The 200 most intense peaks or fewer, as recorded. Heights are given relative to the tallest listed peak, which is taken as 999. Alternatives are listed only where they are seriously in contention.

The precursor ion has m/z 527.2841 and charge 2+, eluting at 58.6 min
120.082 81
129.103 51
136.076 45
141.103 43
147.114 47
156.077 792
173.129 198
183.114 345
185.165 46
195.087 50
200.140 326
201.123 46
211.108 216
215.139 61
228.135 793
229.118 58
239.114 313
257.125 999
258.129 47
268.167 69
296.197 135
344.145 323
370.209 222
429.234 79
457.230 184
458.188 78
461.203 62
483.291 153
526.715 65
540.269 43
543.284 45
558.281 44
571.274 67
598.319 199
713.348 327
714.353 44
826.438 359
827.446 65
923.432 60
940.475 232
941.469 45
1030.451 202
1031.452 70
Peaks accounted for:
  257.125 y2
  228.135 b2
  156.077 y1
  826.438 y7
  713.348 y6
  200.140 a2
  344.145 IDD internal
  239.114 y2-18
  940.475 y8
  370.209 y3
  211.108 b2-17
  598.319 y5
  457.230 IDDL internal
  483.291 y4
  458.188 NIDD internal
  571.274 b5
  827.446 y7 M+1
  215.139 IT internal
  229.118 ID internal
  258.129 y2 M+1
  201.123 ID-28 internal
  714.353 y6 M+1
Possible peptides:
1) INIDDLITH (0.99)
Modifications: none; Theoretical neutral mass: 1052.5502 Da; Precursor error: +3.2 ppm; Share of listed intensity explained: 76%; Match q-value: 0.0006; Source protein: S-(hydroxymethyl)glutathione dehydrogenase (BruAb1_0127, Q57FP2); Taxon: Brucella abortus; Measured neutral mass: 1052.554 Da

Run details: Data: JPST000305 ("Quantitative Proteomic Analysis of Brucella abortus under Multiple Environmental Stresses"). Derived from Brucella abortus. Conditions of this sample: strain: 104-M; material: cells. Proteins were digested with trypsin. Instrument: Q Exactive.